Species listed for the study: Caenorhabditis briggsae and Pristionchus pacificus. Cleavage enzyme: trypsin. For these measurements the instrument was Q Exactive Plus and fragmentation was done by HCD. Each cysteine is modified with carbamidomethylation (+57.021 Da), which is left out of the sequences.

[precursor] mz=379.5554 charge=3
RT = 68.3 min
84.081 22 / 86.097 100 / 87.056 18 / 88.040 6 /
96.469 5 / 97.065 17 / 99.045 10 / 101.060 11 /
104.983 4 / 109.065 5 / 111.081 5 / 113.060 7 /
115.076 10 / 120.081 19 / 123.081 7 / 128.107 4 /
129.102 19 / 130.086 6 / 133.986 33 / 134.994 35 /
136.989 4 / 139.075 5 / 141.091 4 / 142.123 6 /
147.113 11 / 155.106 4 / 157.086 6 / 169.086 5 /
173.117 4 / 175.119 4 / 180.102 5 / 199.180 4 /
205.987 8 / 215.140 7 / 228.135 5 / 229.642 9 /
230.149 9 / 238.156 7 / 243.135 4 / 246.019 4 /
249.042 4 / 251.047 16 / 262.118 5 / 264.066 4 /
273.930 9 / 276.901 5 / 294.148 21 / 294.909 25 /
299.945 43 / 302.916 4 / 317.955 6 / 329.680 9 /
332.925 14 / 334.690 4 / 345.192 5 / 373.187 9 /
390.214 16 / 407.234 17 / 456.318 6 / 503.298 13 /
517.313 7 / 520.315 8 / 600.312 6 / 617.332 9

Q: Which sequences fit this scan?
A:
1. KFNINLLM(+15.99)K, probability 99%

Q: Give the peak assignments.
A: imm. L/I (86.097); imm. K-NH3 (84.081); y2 (294.148); imm. F (120.081); y1-H2O (129.102); imm. N (87.056); y3 (407.234); b3 (390.214); b4 (503.298); y1 (147.113); b3-NH3 (373.187); y2-CH4SO (230.149); y4 (520.315); y4-CH4SO (456.318); y1-NH3 (130.086); b5-NH3 (600.312)

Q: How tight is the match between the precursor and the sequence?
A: Calc. m/z 379.5547, error +1.8 ppm.

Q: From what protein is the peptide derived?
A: Galectin (WBGene00277481, A0A2A6CTP7, Pristionchus pacificus), residues 263 to 271.

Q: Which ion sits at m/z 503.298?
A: The signal at m/z 503.298 corresponds to b4, namely the first 4 residues (KFNI), charge 1+.

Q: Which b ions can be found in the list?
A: b3 and b4.